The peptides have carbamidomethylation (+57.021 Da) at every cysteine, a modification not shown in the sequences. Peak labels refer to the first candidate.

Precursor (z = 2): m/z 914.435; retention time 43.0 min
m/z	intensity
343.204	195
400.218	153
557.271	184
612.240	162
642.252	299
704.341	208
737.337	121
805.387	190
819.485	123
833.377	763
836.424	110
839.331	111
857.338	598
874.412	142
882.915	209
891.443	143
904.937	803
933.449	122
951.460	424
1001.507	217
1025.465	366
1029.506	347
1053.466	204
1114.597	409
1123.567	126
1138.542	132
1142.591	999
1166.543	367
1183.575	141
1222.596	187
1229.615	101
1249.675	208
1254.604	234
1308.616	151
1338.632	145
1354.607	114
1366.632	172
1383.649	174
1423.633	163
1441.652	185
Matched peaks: y3 +PLN 343.204 | b5 557.271 | b6 +F 704.341 | b7 +E[Cation:Al] 857.338 | b9 +PV 1053.466 | b10 +L 1166.543 | b7-H2O 839.331 | b12-H2O 1366.632 | a9 1025.465
Best candidate: GIDRDFEPVLSMTPLN with an aluminium ion in place of three protons (+23.958 Da); the site is not settled (possible)

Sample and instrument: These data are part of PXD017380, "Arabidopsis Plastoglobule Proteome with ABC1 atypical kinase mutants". The origin of the sample is Arabidopsis thaliana. The sample: strain: Col-0; time: 2.5 weeks growth; medium: soil, 16 hour photoperiod. Proteolytic enzyme: trypsin. For these measurements the instrument was Q Exactive.